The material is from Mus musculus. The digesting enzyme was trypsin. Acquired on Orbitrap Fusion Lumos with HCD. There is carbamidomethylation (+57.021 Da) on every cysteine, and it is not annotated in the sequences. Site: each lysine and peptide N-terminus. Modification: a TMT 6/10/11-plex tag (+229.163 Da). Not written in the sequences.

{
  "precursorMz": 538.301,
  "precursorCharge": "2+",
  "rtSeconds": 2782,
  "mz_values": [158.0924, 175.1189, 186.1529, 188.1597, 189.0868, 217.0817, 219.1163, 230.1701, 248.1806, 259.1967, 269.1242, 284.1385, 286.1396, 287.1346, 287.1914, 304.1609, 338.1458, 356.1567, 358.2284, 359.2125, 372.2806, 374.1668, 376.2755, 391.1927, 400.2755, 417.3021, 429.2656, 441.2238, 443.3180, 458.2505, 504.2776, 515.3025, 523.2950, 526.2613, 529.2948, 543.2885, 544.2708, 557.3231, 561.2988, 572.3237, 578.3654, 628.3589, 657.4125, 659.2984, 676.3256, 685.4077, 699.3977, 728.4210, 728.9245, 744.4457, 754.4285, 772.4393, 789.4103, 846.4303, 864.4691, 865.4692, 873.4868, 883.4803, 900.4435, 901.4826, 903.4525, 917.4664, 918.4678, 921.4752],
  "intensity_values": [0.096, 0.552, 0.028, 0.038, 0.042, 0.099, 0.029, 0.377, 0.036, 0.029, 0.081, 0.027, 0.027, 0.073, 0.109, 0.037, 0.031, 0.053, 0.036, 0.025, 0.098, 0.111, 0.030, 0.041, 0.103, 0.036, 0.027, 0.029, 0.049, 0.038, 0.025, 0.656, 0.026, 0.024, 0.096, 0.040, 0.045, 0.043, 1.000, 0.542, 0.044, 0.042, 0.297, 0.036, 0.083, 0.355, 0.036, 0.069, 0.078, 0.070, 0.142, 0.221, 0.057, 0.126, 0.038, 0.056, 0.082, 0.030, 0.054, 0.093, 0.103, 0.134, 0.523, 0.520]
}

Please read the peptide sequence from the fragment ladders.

The 2+ precursor ion, m/z 538.301, has neutral mass 1074.587 Da.

The y series is read from the C-terminus and starts from water plus a proton (19.018):
y1 175.1189: +156.1011 = R
y2 304.1609: +129.0420 = E
y3 391.1927: +87.0318 = S
y4 504.2776: +113.0849 = L/I
y5 561.2988: +57.0212 = G
y6 676.3256: +115.0268 = D
y7 789.4103: +113.0847 = L/I
Subtract the last y ion from the whole peptide (MH+): 286.18 = G with the terminal +229.16

b series read N-terminus first; origin at a proton (1.007):
b1 287.1914: +286.1841 = G with the terminal +229.16
b2 400.2755: +113.0841 = L/I
b3 515.3025: +115.0270 = D
b4 572.3237: +57.0212 = G
b5 685.4077: +113.0840 = L/I
b6 772.4393: +87.0316 = S
b7 901.4826: +129.0433 = E
Whole peptide (MH+, less water) minus the last b ion: 156.10 = R

So the match is GLDGLSER, and its mass works out to 1074.587 Da. Caveat: nothing in these steps tells L from I.

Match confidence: 99%
Matched peaks: [(158.0924, "y(1)-NH3"), (175.1189, "y(1)"), (189.0868, "internal-SE-CO"), (217.0817, "internal-SE"), (230.1701, "intact tag"), (259.1967, "a(1)"), (286.1396, "internal-LDG"), (287.1346, "y(2)-NH3"), (287.1914, "b(1)"), (304.1609, "y(2)"), (372.2806, "a(2)"), (374.1668, "y(3)-NH3"), (391.1927, "y(3)"), (400.2755, "b(2)"), (504.2776, "y(4)"), (515.3025, "b(3)"), (529.2948, "prec-H2O^2"), (543.2885, "y(5)-H2O"), (544.2708, "y(5)-NH3"), (561.2988, "y(5)"), (572.3237, "b(4)"), (657.4125, "a(5)"), (659.2984, "y(6)-NH3"), (676.3256, "y(6)"), (685.4077, "b(5)"), (744.4457, "a(6)"), (754.4285, "b(6)-H2O"), (772.4393, "b(6)"), (789.4103, "y(7)"), (873.4868, "a(7)"), (901.4826, "b(7)")]